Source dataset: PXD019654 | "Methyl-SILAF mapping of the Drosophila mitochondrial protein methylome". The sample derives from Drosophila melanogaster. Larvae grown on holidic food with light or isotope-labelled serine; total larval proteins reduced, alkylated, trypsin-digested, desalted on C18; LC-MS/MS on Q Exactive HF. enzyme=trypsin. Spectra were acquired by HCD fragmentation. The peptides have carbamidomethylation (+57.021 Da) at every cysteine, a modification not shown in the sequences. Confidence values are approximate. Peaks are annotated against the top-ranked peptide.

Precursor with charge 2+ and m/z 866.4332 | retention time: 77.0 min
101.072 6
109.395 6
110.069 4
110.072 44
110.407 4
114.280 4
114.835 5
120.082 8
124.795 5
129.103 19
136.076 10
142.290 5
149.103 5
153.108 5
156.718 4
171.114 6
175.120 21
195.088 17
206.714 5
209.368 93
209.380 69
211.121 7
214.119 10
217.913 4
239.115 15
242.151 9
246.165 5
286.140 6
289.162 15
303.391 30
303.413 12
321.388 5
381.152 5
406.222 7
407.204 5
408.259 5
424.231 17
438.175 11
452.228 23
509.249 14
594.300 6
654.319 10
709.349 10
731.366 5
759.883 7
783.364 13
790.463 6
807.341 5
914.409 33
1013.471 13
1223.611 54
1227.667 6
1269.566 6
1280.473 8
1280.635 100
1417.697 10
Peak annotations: {"175.120": "y1 +R", "654.319": "y5", "783.364": "y6 +E", "914.409": "y7 +M", "1013.471": "y8 +V", "1223.611": "y10 +PL", "1280.635": "y11 +G", "1417.697": "y12 +H", "709.349": "y12^2+", "759.883": "y13^2+ +T", "214.119": "b2 +VN", "452.228": "b4 +TH", "509.249": "b5 +G", "424.231": "a4", "195.088": "internal HG", "211.121": "internal TH-CO", "239.115": "internal TH", "110.072": "imm. H", "136.076": "imm. Y"}
Assignment: VNTHGPLVMETNTYR - 99%
Theoretical neutral mass: 1730.8410 Da
Error: +6.3 ppm
Explained intensity: 51%
Bonds covered: 9 of 14
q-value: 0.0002
Measured neutral mass: 1730.852 Da
Specificity: one end was not made by the enzyme
Residues whose order the peaks leave open: V1-N2, P6-L7, T11-Y14